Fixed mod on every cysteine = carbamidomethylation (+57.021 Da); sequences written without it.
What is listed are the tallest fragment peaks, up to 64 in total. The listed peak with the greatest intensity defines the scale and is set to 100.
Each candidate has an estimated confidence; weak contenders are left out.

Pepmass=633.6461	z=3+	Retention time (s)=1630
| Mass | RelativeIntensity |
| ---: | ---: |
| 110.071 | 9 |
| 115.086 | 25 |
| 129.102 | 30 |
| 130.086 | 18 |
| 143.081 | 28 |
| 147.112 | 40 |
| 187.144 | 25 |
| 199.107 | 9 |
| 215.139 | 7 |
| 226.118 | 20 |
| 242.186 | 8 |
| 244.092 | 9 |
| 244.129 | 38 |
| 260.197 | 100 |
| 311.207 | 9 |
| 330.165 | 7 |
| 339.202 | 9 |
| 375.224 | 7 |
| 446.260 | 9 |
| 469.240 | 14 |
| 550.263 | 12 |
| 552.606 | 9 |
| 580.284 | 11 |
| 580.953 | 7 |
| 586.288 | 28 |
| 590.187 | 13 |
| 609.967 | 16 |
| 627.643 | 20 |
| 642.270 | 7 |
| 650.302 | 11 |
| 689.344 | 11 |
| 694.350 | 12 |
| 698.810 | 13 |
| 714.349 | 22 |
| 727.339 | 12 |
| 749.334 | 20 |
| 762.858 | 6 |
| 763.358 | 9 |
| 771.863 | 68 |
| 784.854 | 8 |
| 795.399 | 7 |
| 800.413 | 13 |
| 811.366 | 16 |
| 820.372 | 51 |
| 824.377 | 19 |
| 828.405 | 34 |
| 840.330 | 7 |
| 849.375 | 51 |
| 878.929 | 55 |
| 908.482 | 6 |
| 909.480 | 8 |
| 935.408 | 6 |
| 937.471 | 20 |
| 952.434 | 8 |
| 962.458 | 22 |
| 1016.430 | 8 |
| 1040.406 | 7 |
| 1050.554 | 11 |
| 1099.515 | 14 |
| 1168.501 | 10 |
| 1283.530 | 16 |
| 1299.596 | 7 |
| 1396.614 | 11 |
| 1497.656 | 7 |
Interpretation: AATIDKAEHICNEADLK 0.99
Modifications: only the fixed ones
Share of listed intensity explained: 81%
Observed mass: 1897.916 Da
Order not shown by the fragments: A7-E8, N12-E13
Fragment matches:
- 147.112: y1
- 260.197: y2
- 375.224: y3
- 446.260: y4
- 689.344: y6
- 849.375: y7
- 962.458: y8
- 1099.515: y9
- 550.263: y9 2+
- 1299.596: y11
- 650.302: y11 2+
- 714.349: y12 2+
- 771.863: y13 2+
- 828.405: y14 2+
- 552.606: y14 3+
- 878.929: y15 2+
- 586.288: y15 3+
- 609.967: y16 3+
- 143.081: b2
- 244.129: b3
- 800.413: b8
- 937.471: b9
- 469.240: b9 2+
- 1050.554: b10
- 727.339: b13 2+
- 762.858: b14 2+
- 820.372: b15 2+
- 129.102: y1-H2O
- 130.086: y1-NH3
- 242.186: y2-H2O
- 226.118: b3-H2O
- 339.202: b4-H2O
- 811.366: b15-H2O 2+
- 115.086: a2
- 909.480: a9
- 627.643: p-H2O 3+
- 187.144: internal-TI-CO
- 215.139: internal-TI
- 244.092: internal-NE
- 330.165: internal-TID
- 110.071: imm(H)
- 763.358: b14 2+ 13C

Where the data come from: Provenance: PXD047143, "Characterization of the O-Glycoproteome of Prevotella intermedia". Material from Prevotella intermedia ATCC 25611 = DSM 20706 was analysed. Conditions of this sample: strain: ATCC 25611. Enzyme: trypsin. Measured on Orbitrap Fusion Lumos.